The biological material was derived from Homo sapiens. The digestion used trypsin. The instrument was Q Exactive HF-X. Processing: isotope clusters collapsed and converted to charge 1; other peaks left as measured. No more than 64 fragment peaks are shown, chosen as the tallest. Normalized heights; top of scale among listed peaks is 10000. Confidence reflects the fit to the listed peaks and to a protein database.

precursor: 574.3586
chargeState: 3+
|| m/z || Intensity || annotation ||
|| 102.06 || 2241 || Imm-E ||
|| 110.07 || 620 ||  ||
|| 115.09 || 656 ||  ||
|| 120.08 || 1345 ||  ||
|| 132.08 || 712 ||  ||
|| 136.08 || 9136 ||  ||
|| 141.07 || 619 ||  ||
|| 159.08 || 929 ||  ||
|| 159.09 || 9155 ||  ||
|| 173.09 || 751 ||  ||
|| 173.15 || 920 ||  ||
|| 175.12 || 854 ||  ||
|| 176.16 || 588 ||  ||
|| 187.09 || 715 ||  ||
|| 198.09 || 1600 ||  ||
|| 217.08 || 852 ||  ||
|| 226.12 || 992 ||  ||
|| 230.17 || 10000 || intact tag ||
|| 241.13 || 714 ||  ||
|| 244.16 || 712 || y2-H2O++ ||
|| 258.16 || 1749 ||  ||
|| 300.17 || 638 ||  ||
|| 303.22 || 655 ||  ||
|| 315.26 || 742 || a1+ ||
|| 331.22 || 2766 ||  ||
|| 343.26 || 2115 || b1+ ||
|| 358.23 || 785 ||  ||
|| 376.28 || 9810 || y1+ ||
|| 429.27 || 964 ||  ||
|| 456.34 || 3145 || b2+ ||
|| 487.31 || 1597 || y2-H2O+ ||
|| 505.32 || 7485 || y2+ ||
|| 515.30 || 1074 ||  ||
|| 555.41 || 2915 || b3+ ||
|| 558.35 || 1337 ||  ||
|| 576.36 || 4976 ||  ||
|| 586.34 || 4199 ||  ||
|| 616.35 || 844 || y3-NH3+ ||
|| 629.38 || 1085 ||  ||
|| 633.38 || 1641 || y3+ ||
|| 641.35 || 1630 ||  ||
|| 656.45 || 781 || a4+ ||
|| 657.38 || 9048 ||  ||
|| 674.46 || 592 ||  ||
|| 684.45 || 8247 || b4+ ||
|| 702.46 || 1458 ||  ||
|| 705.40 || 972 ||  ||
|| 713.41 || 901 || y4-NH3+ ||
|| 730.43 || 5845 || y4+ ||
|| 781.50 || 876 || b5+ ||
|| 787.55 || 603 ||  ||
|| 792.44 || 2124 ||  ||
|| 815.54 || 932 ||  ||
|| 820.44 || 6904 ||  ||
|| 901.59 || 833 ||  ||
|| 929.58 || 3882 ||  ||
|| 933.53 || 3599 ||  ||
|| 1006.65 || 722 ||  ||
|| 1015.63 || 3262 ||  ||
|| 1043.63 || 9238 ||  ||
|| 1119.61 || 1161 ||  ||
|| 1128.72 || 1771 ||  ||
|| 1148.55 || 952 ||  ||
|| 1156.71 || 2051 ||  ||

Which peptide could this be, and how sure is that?
[TMT6plex]-LIVEPPLPQEK[TMT6plex] - very high